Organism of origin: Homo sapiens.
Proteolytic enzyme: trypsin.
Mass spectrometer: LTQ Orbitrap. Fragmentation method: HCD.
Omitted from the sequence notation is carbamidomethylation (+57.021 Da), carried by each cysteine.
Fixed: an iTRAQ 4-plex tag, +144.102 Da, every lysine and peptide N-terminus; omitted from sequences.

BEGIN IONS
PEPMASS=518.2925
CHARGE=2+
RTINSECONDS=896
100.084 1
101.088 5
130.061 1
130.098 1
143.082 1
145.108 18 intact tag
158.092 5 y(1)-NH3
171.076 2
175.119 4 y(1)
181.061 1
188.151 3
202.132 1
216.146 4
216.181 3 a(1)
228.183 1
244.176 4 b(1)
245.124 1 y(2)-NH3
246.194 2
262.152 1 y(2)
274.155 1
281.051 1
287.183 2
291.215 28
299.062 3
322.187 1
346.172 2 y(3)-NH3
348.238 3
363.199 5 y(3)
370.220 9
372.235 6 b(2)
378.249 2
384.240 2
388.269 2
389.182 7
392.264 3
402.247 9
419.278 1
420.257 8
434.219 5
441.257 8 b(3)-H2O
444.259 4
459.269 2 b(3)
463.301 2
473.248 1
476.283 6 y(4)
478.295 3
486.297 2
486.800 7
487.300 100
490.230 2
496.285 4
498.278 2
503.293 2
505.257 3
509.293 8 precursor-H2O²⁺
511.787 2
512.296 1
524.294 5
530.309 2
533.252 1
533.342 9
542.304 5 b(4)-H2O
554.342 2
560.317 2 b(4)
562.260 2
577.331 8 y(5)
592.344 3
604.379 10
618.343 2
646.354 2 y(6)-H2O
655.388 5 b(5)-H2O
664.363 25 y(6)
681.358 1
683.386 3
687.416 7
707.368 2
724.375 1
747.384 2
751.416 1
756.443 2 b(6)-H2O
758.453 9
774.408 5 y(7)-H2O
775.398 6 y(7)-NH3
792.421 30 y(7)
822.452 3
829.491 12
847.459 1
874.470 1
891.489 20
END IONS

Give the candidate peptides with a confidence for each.
VQSTITSR (prob. 90%)

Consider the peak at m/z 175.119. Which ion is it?
It is y(1) at m/z 175.119: the last residue (R), charge 1+.

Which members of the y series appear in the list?
y1, y2, y3, y4, y5, y6 and y7.